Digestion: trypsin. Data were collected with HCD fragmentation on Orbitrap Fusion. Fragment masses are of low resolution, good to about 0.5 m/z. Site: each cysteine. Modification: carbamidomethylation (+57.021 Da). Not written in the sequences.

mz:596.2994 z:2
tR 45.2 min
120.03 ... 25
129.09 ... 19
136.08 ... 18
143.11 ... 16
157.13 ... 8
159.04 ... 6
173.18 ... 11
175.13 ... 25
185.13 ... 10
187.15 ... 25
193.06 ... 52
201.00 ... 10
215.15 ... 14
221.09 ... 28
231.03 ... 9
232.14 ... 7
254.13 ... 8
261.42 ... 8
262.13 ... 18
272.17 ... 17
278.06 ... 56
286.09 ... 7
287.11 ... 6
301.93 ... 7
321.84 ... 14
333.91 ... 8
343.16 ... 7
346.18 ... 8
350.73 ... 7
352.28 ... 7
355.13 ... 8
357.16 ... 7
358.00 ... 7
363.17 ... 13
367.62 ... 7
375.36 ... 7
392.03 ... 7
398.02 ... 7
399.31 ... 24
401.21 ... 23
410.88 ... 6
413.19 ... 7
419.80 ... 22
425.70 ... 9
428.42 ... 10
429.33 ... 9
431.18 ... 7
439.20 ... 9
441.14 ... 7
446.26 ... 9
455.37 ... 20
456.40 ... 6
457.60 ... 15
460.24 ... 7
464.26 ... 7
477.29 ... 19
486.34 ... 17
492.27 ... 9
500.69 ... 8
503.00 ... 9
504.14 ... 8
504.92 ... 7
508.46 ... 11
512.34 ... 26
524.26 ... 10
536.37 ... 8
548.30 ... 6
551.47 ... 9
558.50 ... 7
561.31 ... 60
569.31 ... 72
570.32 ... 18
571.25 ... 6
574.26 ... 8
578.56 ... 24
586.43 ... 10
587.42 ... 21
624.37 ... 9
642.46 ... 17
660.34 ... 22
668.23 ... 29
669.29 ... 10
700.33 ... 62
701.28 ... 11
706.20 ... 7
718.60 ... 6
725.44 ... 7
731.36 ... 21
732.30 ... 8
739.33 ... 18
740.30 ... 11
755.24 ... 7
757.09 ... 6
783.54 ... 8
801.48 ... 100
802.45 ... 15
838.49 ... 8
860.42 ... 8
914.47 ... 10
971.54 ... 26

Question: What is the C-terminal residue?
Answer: R, that is, arginine.

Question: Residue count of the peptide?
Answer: Length: 11 residues.

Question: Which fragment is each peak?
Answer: 801.48 y7 | 569.31 y5 | 700.33 y6 | 278.06 b3 | 193.06 a2 | 221.09 b2 | 512.34 y4 | 971.54 y9 | 175.13 y1 | 399.31 y3 | 401.21 y7^2+ | 587.42 parent-H2O^2+ | 570.32 y5 M+1 | 136.08 Imm-Y | 262.13 y2 | 486.34 y9^2+ | 802.45 y7 M+1 | 363.17 a4 | 701.28 y6 M+1 | 914.47 y8 | 492.27 b5 | 157.13 y1-H2O | 350.73 y6^2+ | 464.26 a5

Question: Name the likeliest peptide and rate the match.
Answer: GYGLTMGLHSR (99%)

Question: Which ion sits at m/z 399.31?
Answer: m/z 399.31: y3, the last 3 residues (HSR), charge 1+.

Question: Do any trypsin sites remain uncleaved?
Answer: No, none.